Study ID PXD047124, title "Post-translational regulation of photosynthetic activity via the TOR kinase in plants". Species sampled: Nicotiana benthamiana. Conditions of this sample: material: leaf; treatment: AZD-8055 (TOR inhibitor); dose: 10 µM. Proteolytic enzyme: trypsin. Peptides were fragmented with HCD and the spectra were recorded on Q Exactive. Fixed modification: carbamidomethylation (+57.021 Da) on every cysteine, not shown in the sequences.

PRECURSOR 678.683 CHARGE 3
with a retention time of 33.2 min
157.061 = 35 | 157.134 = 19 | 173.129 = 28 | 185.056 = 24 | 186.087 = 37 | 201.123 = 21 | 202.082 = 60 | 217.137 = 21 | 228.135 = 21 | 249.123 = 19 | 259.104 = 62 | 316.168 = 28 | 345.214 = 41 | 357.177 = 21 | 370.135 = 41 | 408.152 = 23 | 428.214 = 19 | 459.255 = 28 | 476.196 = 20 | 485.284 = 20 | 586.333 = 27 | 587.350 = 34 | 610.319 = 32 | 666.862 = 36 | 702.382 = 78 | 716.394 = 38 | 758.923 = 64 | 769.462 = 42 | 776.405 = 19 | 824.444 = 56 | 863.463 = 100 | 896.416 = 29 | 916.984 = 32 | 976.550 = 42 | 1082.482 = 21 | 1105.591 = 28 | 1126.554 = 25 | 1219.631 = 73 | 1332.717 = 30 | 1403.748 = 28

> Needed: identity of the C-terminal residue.
K, lysine.

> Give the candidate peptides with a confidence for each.
SNGQMLAINEIFEKNPTK
Probability correct: 0.99

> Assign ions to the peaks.
b2-NH3 = 185.056, GQ internal = 186.087, b2 = 202.082, IN internal = 228.135, b3 = 259.104, MLA internal = 316.168, y3 = 345.214, INE internal = 357.177, b4-NH3 = 370.135, AINE internal = 428.214, y4 = 459.255, y5 = 587.350, y10++ = 610.319, y11++ = 666.862, y12++ = 702.382, y6 = 716.394, y13++ = 758.923, y14++ = 824.444, y7 = 863.463, y16++ = 916.984, y8 = 976.550, y9 = 1105.591, y10 = 1219.631, y11 = 1332.717, y12 = 1403.748

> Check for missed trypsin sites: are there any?
1, located after K14.

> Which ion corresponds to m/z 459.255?
m/z 459.255 is labelled y4, which refers to the last 4 residues (NPTK), charge 1+.

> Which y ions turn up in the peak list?
y3, y4, y5, y6, y7, y8, y9, y10, y11, y12, y13, y14 and y16.

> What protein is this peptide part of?
60S ribosomal protein L18a (LOC104210311, A0A1U7V5H1, Nicotiana sylvestris), residues 56 to 73 (shared; other genes: 3).